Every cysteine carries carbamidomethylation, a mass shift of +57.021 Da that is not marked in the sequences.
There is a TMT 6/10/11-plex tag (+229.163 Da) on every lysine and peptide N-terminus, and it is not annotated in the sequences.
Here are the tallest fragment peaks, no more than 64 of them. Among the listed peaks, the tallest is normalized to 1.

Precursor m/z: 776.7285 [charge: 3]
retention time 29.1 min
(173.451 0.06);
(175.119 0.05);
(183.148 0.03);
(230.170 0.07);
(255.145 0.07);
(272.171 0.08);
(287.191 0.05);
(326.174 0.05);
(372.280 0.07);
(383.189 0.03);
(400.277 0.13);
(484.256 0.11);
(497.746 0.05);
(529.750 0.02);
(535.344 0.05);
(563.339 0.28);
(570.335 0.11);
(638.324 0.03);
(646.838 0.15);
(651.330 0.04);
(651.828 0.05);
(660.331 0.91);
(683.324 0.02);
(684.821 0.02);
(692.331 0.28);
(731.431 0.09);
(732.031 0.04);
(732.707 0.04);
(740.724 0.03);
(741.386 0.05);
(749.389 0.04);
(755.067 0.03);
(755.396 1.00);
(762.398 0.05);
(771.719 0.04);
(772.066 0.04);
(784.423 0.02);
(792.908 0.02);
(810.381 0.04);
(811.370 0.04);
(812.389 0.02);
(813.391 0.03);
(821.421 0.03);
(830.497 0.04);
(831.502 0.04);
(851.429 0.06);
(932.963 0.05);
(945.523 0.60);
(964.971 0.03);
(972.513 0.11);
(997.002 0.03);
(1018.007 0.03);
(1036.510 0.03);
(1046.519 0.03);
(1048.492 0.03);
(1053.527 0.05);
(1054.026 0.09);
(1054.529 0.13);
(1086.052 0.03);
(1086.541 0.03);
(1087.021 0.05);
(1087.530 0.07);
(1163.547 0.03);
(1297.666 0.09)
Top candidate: not identified
Neutral mass: 2327.164 Da

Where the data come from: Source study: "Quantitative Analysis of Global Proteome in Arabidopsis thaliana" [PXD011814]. The sample derives from Arabidopsis thaliana. The sample: material: seedling. Protease for the digest: trypsin. Spectra from Q Exactive, fragmentation method HCD.